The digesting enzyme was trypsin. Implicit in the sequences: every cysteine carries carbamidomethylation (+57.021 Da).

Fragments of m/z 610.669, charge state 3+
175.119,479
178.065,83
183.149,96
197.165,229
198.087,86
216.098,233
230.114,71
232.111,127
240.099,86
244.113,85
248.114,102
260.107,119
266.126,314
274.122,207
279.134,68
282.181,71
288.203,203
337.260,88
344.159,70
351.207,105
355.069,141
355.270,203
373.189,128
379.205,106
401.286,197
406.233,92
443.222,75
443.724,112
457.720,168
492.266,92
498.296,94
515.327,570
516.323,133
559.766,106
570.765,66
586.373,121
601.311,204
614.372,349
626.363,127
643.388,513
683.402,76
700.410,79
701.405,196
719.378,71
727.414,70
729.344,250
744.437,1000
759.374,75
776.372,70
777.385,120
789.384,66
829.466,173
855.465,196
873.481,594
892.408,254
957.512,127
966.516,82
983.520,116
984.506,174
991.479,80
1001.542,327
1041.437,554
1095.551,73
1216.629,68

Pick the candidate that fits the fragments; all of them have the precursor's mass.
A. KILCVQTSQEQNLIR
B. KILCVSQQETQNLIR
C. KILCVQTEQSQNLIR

B: KILCVSQQETQNLIR.

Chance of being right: 0.99
Ions assigned: 175.119 y1; 198.087 internal-SQ-H2O; 216.098 internal-SQ; 230.114 internal-TQ; 232.111 internal-CV-CO; 260.107 internal-CV; 274.122 internal-LC; 288.203 y2; 337.260 b3-H2O; 344.159 internal-SQQ; 351.207 b6++; 355.270 b3; 373.189 internal-LCV; 401.286 y3; 406.233 b7-H2O++; 443.222 internal-VSQQ; 492.266 y8-H2O++; 498.296 y4-NH3; 515.327 y4; 586.373 a5; 614.372 b5; 626.363 y5-NH3; 643.388 y5; 683.402 b6-H2O; 701.405 b6; 727.414 y6-NH3; 744.437 y6; 829.466 b7; 855.465 y7-H2O; 873.481 y7; 957.512 b8; 983.520 y8-H2O; 984.506 y8-NH3; 1001.542 y8; 1216.629 y10